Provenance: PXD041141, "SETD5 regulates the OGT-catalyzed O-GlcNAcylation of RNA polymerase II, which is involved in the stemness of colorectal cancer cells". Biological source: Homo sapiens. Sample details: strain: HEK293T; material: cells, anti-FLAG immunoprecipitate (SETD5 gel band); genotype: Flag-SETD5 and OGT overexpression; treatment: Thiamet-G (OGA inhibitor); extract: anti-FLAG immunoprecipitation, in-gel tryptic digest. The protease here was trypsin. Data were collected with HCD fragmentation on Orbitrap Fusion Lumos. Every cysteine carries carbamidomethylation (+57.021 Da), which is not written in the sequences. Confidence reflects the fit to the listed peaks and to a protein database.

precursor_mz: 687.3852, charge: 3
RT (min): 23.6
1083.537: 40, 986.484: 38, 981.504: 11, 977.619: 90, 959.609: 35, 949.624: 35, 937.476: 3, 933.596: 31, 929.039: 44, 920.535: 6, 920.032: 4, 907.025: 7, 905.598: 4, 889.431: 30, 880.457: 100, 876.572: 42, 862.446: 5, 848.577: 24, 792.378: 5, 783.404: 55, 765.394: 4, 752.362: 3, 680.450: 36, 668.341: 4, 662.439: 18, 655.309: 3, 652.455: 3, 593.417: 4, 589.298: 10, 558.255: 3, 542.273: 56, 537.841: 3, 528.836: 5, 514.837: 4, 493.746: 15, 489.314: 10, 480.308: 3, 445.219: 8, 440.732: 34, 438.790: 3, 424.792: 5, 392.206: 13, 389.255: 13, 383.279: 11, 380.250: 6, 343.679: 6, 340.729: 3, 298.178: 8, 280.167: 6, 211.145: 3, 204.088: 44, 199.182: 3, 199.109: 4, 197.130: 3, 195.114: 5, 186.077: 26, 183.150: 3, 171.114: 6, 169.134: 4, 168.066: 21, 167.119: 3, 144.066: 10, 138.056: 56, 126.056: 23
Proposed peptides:
#1 LLRPLSPVTPPPPNSGSK with O-linked sugar of composition HexNAc1 (+203.079 Da); the site is not settled (prob. 0.90)
What each peak is:
1083.537: 40 = ?, 986.484: 38 = ?, 981.504: 11 = y10, 977.619: 90 = b9, 959.609: 35 = b9-H2O, 949.624: 35 = a9, 937.476: 3 = ?, 933.596: 31 = ?, 929.039: 44 = Y0²⁺, 920.535: 6 = ?, 920.032: 4 = ?, 907.025: 7 = ?, 905.598: 4 = ?, 889.431: 30 = ?, 880.457: 100 = y9, 876.572: 42 = b8, 862.446: 5 = y9-H2O, 848.577: 24 = a8, 792.378: 5 = ?, 783.404: 55 = y8, 765.394: 4 = y8-H2O, 752.362: 3 = ?, 680.450: 36 = b6, 668.341: 4 = y7-H2O, 662.439: 18 = b6-H2O, 655.309: 3 = ?, 652.455: 3 = a6, 593.417: 4 = b5, 589.298: 10 = y6, 558.255: 3 = ?, 542.273: 56 = ?, 537.841: 3 = b10²⁺, 528.836: 5 = b10-H2O²⁺, 514.837: 4 = ?, 493.746: 15 = ?, 489.314: 10 = b9²⁺, 480.308: 3 = b9-H2O²⁺, 445.219: 8 = ?, 440.732: 34 = y9²⁺, 438.790: 3 = b8²⁺, 424.792: 5 = ?, 392.206: 13 = y8²⁺, 389.255: 13 = b7²⁺, 383.279: 11 = b3, 380.250: 6 = b7-H2O²⁺, 343.679: 6 = y7²⁺, 340.729: 3 = b6²⁺, 298.178: 8 = internal PLS, 280.167: 6 = internal PLS-H2O, 211.145: 3 = internal PL, 204.088: 44 = HexNAc oxonium, 199.182: 3 = a2, 199.109: 4 = internal TP, 197.130: 3 = internal PV, 195.114: 5 = internal PP, 186.077: 26 = HexNAc-H2O oxonium, 183.150: 3 = internal PL-CO, 171.114: 6 = internal TP-CO, 169.134: 4 = internal PV-CO, 168.066: 21 = HexNAc-2H2O oxonium, 167.119: 3 = internal PP-CO, 144.066: 10 = HexNAc fragment oxonium, 138.056: 56 = HexNAc fragment oxonium, 126.056: 23 = ?